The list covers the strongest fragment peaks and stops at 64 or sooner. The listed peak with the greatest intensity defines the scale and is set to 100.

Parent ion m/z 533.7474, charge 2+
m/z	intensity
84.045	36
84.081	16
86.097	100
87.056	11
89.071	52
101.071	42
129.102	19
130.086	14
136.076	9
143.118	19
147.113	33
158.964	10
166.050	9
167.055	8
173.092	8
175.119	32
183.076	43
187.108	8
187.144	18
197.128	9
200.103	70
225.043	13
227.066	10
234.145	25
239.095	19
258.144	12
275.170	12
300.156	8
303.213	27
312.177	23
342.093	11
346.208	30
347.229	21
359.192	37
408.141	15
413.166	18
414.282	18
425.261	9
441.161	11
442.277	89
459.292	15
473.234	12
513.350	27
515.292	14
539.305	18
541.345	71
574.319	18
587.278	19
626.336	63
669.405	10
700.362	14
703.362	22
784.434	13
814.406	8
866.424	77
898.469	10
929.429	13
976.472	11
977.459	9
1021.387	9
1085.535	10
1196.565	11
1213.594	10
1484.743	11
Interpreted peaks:
- y1, 175.119
- y2, 312.177
- y3, 425.261
- y4, 539.305
- y5, 626.336
- b2, 227.066
- b3, 342.093
- b4, 441.161
- a1, 84.045
- a4, 413.166
- imm L/I, 86.097
- imm N, 87.056
- imm Q, 101.071
Ranked matches:
1) [-17.0265]-QDDVSNIHR - 99%
Chemical formula: C43H67N15O17
Monoisotopic mass: 1065.4839 Da
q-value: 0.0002
Protein match: DUF2070-domain containing protein (NVIE_001540, A0A060HFG8)
Position in protein: 6-14
Protein's organism: Nitrososphaera viennensis
Measured neutral mass: 1065.480 Da

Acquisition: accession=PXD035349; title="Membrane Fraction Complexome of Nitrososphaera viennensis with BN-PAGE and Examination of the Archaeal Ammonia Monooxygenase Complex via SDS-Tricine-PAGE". Organism: Nitrososphaera viennensis EN76. Digestion protease: trypsin. Acquisition instrument: Q Exactive HF. The software merged each recognised isotope cluster into one peak at charge 1.